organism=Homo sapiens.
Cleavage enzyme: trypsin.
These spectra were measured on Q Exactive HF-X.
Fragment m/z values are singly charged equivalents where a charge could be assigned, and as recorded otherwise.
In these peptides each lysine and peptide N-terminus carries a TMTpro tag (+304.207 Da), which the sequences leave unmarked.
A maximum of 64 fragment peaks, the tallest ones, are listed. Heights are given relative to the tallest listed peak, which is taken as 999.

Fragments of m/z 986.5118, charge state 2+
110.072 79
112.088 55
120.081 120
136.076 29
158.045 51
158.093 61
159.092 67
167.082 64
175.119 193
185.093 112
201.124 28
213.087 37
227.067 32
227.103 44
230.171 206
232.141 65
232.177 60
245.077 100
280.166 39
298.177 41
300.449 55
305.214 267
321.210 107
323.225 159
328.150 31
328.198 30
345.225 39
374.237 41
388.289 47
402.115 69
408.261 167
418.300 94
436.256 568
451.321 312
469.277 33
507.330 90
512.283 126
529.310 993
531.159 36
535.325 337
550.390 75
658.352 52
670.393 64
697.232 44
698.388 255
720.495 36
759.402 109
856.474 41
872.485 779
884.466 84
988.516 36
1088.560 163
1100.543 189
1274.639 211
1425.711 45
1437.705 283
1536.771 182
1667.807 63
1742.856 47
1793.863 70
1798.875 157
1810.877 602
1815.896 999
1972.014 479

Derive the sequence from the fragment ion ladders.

The precursor's neutral mass is 1971.009 Da, given m/z 986.5118 and charge 2+.

y series | from C-terminus | start H2O + H+ (19.018):
y1 175.119: +156.101 = R
y2 232.141: +57.022 = G
y3 345.225: +113.084 = L/I
y5 529.310: +184.085 = a gap that could be P + S
y6 658.352: +129.042 = E
y7 759.402: +101.050 = T
y8 872.485: +113.083 = L/I
y10 1088.560: +216.075 = a gap that could be C + L/I, or D + T, or E + S
y11 1274.639: +186.079 = W
y12 1437.705: +163.066 = Y
y13 1536.771: +99.066 = V
Gap between the last y ion and the whole peptide (MH+): 435.25 = M with the terminal +304.21

b ladder as read from the N-terminus, with a proton (1.007) as the base:
b1 436.256: +435.249 = M with the terminal +304.21
b2 535.325: +99.069 = V
b3 698.388: +163.063 = Y
b4 884.466: +186.078 = W
b6 1100.543: +216.077 = a gap that could be C + L/I, or D + T, or E + S

Combined: MVYW<gap 216.077>LTE<gap 184.085>LGR. These steps give only the mass of each gap. L stands for leucine or isoleucine, which have the same mass.

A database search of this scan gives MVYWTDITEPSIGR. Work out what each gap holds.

216.077: TD, 216.075 by calculation
184.085: PS, 184.085 by calculation
The whole peptide comes to 1971.010 Da, against 1971.009 measured.

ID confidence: secure
Assignments:
imm. R-NH3 112.09
imm. Y 136.08
y1-NH3 158.09
imm. W 159.09
internal PS-H2O 167.08
y1 175.12
internal PS 185.09
internal SI 201.12
internal EP 227.10
y2 232.14
internal PSI-H2O 280.17
internal PSI 298.18
intact tag 305.21
internal TEP 328.15
y3-NH3 328.20
y3 345.23
a1 408.26
b1 436.26
a2 507.33
y5-NH3 512.28
y5 529.31
b2 535.33
y6 658.35
a3 670.39
b3 698.39
y7 759.40
a4 856.47
y8 872.49
b4 884.47
y10 1088.56
b6 1100.54
y11 1274.64
b9-H2O 1425.71
y12 1437.71
y13 1536.77
precursor 1972.01